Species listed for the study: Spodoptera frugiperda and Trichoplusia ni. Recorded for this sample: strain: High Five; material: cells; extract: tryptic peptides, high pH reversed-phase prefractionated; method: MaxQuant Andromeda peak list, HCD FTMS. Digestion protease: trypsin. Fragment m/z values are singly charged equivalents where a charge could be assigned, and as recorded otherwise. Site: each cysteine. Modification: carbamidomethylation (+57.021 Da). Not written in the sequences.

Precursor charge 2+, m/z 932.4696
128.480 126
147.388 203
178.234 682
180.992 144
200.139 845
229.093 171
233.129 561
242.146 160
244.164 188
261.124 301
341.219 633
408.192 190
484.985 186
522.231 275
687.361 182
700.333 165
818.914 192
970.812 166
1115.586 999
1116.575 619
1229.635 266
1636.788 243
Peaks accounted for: 244.164 [y2 +PK]; 341.219 [y3 +P]; 687.361 [y7]; 1115.586 [y11]; 1229.635 [y12 +N]; 1636.788 [y15 +PYF]; 818.914 [y15^2]; 200.139 [a2]; 233.129 [internal PY-28]; 261.124 [internal PY]; 408.192 [internal PYF]
Assignment: NIPYFNPSMLASTSPPK - 0.90
Modified residues: none | Chemical formula: C85H130N20O25S | Matched intensity: 61% | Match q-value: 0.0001 | Observed mass: 1862.925 Da | Order not fixed by the main ion series: N1-I2, P3-F5, P7-L10, A11-S14, P16-K17